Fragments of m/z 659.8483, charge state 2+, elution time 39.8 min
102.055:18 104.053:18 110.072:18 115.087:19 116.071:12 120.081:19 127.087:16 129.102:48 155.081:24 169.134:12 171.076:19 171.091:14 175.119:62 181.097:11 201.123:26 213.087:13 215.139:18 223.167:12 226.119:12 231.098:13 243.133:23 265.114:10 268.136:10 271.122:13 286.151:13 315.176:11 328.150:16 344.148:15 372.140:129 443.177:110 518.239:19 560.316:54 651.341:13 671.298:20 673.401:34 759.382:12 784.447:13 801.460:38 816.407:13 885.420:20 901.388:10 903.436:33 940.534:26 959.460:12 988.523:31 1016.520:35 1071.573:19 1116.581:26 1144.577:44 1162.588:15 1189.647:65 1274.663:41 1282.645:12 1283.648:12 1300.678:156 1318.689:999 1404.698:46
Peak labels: 175.119 y1, 560.316 y5, 673.401 y6, 801.460 y7, 1189.647 y10, 231.098 b2, 518.239 b4, 759.382 b6, 816.407 b7, 903.436 b8, 1016.520 b9, 1144.577 b10, 286.151 y2-NH3, 940.534 y8-NH3, 1071.573 y9-NH3, 213.087 b2-H2O, 885.420 b8-H2O, 102.055 a1, 988.523 a9, 1116.581 a10, 651.341 prec-NH3^2, 1318.689 prec, 104.053 Imm-M
Proposed sequence: ETMRQLGSLQR [99%]
Calculated mass: 1317.6823 Da
Precursor mass error: -0.2 ppm
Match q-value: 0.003
Source protein: Ameloblastin (AMBN, Q9NP70)
Location: 45-55
Taxon: Homo sapiens
Measured neutral mass: 1317.682 Da

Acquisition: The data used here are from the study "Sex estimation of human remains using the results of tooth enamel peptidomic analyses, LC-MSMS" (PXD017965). Sample origin: Homo sapiens. Experimental condition: material: tooth enamel (archaeological remains). The peptides were analyzed without enzymatic digestion. Instrument for these spectra: Q Exactive.